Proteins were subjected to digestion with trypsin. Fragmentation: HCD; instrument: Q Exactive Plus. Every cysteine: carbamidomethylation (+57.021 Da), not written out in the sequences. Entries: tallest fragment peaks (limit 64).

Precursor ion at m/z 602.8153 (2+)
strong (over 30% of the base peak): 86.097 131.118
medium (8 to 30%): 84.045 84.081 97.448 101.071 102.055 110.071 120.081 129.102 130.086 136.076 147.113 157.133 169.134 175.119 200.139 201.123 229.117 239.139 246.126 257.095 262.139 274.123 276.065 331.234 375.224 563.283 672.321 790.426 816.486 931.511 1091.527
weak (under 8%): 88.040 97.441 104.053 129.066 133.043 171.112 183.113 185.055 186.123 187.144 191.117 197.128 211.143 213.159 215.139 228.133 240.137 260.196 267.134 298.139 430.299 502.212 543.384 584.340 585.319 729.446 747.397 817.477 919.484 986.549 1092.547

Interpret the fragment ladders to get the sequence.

The precursor m/z of 602.8153 at charge 2+ translates to a neutral mass of 1203.616 Da.

Start at 19.018 (water plus a proton) and follow the y series from the C-terminus:
y1 147.113: +128.095 = K
y2 260.196: +113.083 = L/I
y3 331.234: +71.038 = A
y4 430.299: +99.065 = V
y5 543.384: +113.085 = L/I
y? 729.446: +186.062 = a gap (could be W, or A + D, or E + G, in either order)
y? 816.486: +87.040 = S
y? 931.511: +115.025 = D
y? 1091.527: +160.016 = C(+57.02)
MH+ exceeds the last y ion by 113.10, corresponding to L/I

The steps fix LCDS[186.062]LVALK, where a mass stands for residues that they leave open. Read L as L or I.

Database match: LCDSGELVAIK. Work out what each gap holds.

186.062 Da is GE, whose residues add up to 186.064.
Peptide mass: 1203.617 Da (calculated).

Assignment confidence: almost certain
Matched peaks:
  84.045 immonium E-H2O
  84.081 immonium K-NH3
  86.097 immonium L/I
  88.040 immonium D
  102.055 immonium E
  129.102 y1-H2O
  130.086 y1-NH3
  133.043 immonium C(cam)
  147.113 y1
  246.126 a2
  260.196 y2
  274.123 b2
  331.234 y3
  430.299 y4
  543.384 y5
  729.446 y7
  816.486 y8
  931.511 y9
  1091.527 y10